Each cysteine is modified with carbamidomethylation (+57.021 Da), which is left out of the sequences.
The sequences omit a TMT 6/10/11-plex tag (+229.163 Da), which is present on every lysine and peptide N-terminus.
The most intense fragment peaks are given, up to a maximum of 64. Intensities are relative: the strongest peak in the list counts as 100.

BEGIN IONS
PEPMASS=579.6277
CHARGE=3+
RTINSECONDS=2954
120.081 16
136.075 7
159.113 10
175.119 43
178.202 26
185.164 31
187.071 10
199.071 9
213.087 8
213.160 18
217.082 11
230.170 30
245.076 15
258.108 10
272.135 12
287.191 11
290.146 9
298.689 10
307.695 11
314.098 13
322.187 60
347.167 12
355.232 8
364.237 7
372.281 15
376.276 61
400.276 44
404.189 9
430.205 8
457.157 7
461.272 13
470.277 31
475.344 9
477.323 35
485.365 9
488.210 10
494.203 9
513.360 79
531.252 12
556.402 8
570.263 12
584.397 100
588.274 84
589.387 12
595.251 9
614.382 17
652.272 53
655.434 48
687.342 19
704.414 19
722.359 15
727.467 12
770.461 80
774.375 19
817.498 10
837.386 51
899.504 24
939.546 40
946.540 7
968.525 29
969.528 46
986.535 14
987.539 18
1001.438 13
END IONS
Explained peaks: y1 +R 175.119, y2 +N(+0.98) 290.146, y3 +G 347.167, y4 +M(+15.99) 494.203, y5 +T 595.251, y6 +G 652.272, b1 +G 287.191, b2 +I 400.276, b3 +L 513.360, b4 +A 584.397, b5 +A 655.434, b6 +D 770.461, b7 +E 899.504, b8 +S 986.535, y2-H2O 272.135, y4-CH4SO 430.205, y5-CH4SO 531.252, y6-CH4SO 588.274, y7-CH4SO 687.342, y8-CH4SO 774.375, b8-H2O 968.525, a2 372.281, a3 485.365, a4 556.402, int. AAD 258.108, whole tag 230.170
Match: GILAADESVGTM(+15.99)GN(+0.98)R 98%
Molecular formula: C68[13C]4H122N19[15N]O27S | Mass error: -0.0 ppm | Matched intensity: 52% | Backbone bonds with an ion: 14 of 14 | Protein: Fructose-bisphosphate aldolase B (Aldob, Q91Y97) | Residues: 29-43 | Protein's organism: Mus musculus | Observed mass: 1735.861 Da

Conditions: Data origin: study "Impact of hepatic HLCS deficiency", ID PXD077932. The sample material stems from Mus musculus. The proteins were cleaved with trypsin. Instrument = Orbitrap Fusion Lumos; fragmentation = HCD.